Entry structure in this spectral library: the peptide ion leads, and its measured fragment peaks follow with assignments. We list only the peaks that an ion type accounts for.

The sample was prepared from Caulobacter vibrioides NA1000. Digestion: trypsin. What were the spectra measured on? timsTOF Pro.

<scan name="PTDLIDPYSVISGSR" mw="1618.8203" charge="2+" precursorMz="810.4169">
<mz>296.125 330.164 399.223 427.219 512.307 519.286 540.304 627.331 655.329 761.894 965.505 1080.531 1193.622 1445.719 1619.824</mz>
<relInt>40 42 70 203 48 49 193 25 291 21 344 325 47 32 999</relInt>
<ann>"b3-H2O" "int TDL" "a4" "b4" "a5" "y5" "b5" "a6" "b6" "y14++" "y9" "y10" "y11" "b14" "precursor"</ann>
</scan>
Estimated confidence: 0.99

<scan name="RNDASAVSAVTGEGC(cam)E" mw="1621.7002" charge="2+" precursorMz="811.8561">
<mz>347.096 365.110 427.715 486.248 494.152 527.762 551.174 556.275 615.285 634.211 652.222 714.352 751.296 801.386 802.839 822.327 872.424 909.363 943.496 971.492 1072.533 1129.555 1240.582 1258.598 1315.622 1622.713</mz>
<relInt>62 274 32 154 84 37 401 34 120 106 999 822 138 136 71 189 288 285 108 311 249 75 88 354 97 381</relInt>
<ann>"y3-H2O" "y3" "b9-H2O++" "b10++" "y4" "b11-H2O++" "y5" "b12-H2O++" "b6" "y6-H2O" "y6" "b7" "y7" "b8" "precursor-H2O++" "y8" "b9" "y9" "a10" "b10" "b11" "b12" "b13-H2O" "b13" "b14" "precursor"</ann>
</scan>
Estimated confidence: 0.99

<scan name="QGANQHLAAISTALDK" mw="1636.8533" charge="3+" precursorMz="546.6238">
<mz>366.674 375.222 409.733 446.260 481.222 587.796 618.265 619.256 634.337 636.279 691.368 726.896 727.394 729.403 732.342 747.424 755.403 802.388 803.378 818.461 874.418 889.496 891.447 986.514 987.495 1381.731 1473.737 1637.847</mz>
<relInt>115 77 46 173 44 58 133 356 999 43 66 53 83 72 233 324 252 269 401 120 596 177 81 193 123 154 72 224</relInt>
<ann>"b7-NH3++" "y3" "y8++" "y4" "b5-H2O" "b12-H2O++" "b6-H2O" "b6-NH3" "y6" "b6" "y13++" "y14++" "y14++ M+1" "y7-H2O" "b7-NH3" "y7" "y15++" "b8-H2O" "b8-NH3" "y8" "b9-NH3" "y9" "b9" "b10-H2O" "b10-NH3" "y13" "b15-H2O" "precursor"</ann>
</scan>
Estimated confidence: 0.99

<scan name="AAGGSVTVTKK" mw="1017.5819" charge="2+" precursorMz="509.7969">
<mz>376.258 425.204 438.756 475.318 501.292 576.369 625.334 657.442 675.428 744.459 762.473 819.492 858.501 876.510 947.547</mz>
<relInt>135 103 87 327 214 702 103 76 78 79 639 231 222 691 999</relInt>
<ann>"y3" "b6-H2O" "y9++" "y4" "precursor-NH3++" "y5" "b8-H2O" "y6-H2O" "y6" "y7-H2O" "y7" "y8" "y9-H2O" "y9" "y10"</ann>
</scan>
Estimated confidence: 0.99

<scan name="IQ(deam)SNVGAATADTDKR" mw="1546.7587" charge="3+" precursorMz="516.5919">
<mz>303.211 313.145 401.216 474.740 494.244 503.257 543.273 582.290 609.806 617.297 634.312 644.320 644.814 653.323 654.303 705.351 709.334 806.398 877.438 930.460 948.467 1005.488 1434.667</mz>
<relInt>297 91 198 158 116 167 128 97 277 146 604 136 166 871 111 557 98 938 711 136 131 999 385</relInt>
<ann>"y2" "b3-NH3" "y3-NH3" "y9++" "y10-H2O++" "y10++" "b5" "b6-H2O" "y12++" "y5-NH3" "y5" "y13-H2O++" "y13-NH3++" "y13++" "b7-NH3" "y6" "y14-NH3++" "y7" "y8" "y9-H2O" "y9" "y10" "y14"</ann>
</scan>
Estimated confidence: 0.98

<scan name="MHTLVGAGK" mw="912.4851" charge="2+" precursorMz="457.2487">
<mz>241.111 269.103 275.170 332.188 370.149 431.260 448.245 451.264 455.243 465.226 483.232 544.342 627.382 639.327 645.391 710.364 764.441 767.385 782.450 913.494</mz>
<relInt>73 316 72 308 124 335 209 102 95 39 103 275 205 124 999 64 86 50 594 357</relInt>
<ann>"a2" "b2" "y3" "y4" "b3" "y5" "precursor-H2O++" "int HTLV" "a4" "b4-H2O" "b4" "y6" "y7-H2O" "b6" "y7" "b7" "y8-H2O" "b8" "y8" "precursor"</ann>
</scan>
Estimated confidence: 0.99